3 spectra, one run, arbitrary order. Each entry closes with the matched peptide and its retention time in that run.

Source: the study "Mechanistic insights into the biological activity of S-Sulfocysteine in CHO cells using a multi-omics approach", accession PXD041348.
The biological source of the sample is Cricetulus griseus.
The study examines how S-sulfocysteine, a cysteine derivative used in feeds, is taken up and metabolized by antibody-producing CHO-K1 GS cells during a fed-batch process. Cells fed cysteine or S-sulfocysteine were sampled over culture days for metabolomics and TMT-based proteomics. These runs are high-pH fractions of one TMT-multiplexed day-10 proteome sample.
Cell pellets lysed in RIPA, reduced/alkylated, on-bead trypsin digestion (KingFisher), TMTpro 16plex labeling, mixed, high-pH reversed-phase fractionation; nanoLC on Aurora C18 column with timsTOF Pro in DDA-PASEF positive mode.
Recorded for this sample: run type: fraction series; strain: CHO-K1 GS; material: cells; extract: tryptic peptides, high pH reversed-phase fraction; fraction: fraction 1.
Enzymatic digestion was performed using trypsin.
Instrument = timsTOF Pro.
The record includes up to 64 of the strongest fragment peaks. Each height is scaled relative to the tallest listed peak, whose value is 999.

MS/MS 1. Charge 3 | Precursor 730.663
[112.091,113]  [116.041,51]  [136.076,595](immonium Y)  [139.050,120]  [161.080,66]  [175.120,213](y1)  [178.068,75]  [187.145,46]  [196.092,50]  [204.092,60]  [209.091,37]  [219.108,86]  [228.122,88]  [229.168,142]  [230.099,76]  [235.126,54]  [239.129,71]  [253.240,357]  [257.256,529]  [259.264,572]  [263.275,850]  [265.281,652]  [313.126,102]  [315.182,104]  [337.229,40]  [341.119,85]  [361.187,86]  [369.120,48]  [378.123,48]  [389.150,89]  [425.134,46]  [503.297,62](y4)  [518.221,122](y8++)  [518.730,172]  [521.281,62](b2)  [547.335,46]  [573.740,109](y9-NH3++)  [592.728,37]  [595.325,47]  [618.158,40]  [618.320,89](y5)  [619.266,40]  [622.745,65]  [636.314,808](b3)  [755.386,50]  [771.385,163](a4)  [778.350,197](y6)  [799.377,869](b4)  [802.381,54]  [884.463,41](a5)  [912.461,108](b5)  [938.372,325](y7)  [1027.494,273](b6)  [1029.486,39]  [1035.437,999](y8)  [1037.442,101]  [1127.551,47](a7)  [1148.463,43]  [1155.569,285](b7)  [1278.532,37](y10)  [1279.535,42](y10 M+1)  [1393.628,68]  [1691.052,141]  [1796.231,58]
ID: [TMTpro]-TDDYLDQPC[Carbamidomethyl]C[Carbamidomethyl]DTINR
Est. probability: 99%
Eluted at 86.4 min

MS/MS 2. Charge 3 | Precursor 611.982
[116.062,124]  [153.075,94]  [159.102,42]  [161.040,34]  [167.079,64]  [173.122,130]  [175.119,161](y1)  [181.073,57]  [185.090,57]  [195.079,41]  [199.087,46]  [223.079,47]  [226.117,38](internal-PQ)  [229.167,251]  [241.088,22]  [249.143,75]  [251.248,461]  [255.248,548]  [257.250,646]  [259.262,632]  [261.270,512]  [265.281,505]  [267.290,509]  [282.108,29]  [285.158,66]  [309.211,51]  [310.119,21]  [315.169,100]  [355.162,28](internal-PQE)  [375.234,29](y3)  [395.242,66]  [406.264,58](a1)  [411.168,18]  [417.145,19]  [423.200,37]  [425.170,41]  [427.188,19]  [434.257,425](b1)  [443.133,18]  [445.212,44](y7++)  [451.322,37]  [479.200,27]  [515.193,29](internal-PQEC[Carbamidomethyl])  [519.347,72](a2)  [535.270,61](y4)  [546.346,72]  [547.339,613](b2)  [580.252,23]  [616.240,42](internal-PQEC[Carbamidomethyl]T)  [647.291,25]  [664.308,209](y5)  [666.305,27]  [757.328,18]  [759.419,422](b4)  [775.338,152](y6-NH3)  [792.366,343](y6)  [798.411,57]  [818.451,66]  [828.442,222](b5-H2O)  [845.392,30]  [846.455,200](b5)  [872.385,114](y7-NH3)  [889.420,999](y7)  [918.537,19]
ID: [TMTpro]-ELPDSVPQEC[Carbamidomethyl]TVR
Est. probability: 99%
Eluted at 86.3 min

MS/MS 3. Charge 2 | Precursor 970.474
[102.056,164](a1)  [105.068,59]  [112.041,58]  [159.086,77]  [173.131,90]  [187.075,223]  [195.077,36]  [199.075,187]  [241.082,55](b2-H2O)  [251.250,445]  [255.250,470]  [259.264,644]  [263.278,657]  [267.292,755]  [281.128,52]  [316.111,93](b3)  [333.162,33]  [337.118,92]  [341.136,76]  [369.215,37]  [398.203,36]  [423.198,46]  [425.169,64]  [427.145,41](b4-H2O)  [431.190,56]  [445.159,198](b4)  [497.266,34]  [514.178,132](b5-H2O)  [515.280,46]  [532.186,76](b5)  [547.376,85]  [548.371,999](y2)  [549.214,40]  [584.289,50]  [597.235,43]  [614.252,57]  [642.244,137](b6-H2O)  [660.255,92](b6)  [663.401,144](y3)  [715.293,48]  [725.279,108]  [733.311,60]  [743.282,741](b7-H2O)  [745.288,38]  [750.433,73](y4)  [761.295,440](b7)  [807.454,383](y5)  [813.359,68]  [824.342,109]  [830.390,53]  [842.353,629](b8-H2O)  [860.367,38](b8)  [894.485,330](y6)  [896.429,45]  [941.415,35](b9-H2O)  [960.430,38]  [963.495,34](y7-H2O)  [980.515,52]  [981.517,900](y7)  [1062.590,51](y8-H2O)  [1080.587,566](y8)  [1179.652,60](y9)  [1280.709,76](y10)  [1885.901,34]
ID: [Acetyl]-SEGESQTVVSSGSDPK[TMTpro]
Est. probability: 99%
Eluted at 71.3 min